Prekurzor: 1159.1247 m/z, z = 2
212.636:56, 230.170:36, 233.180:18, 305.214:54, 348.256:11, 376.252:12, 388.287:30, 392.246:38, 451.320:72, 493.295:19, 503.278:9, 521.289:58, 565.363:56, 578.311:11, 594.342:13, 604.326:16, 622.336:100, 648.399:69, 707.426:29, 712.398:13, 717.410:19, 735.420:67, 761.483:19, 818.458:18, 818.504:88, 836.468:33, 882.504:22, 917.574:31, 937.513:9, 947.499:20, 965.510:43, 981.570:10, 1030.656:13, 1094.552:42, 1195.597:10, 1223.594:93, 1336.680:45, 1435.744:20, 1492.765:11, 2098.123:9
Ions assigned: y1 +K(tmtpro) at 451.320, y2 +N at 565.363, y3 +M(ox) at 712.398, y5 +GL at 882.504, y6 +V at 981.570, b1 +(tmtpro)-S at 392.246, b2 +E at 521.289, b3 +T at 622.336, b4 +I at 735.420, b5 +T at 836.468, b6 +E at 965.510, b7 +E at 1094.552, b8 +E at 1223.594, b9 +L at 1336.680, b10 +V at 1435.744, b11 +G at 1492.765, y3-CH4SO at 648.399, y4-CH4SO at 761.483, y5-CH4SO at 818.504, y6-CH4SO at 917.574, y7-CH4SO at 1030.656, b2-H2O at 503.278, b3-H2O at 604.326, b4-H2O at 717.410, b5-H2O at 818.458, b6-H2O at 947.499, a2 at 493.295, a3 at 594.342, a4 at 707.426, a6 at 937.513, a8 at 1195.597, intact tag at 305.214
Matches:
* (tmtpro)-SETITEEELVGLM(ox)NK(tmtpro) | 0.99
Modifications: a TMTpro tag on the N-terminus, oxidation on M13 and a TMTpro tag on K15
Molecular formula: C87[13C]14H171N19[15N]4O35S
Monoisotopic mass: 2316.2380 Da
Mass error: -1.3 ppm
Observed mass: 2316.235 Da

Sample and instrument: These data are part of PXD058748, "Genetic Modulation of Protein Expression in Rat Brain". The specimen is from Rattus norvegicus. Recorded for this sample: material: whole brain. The digest was prepared with trypsin. The mass spectrometer used was Orbitrap Fusion, with HCD as the fragmentation method.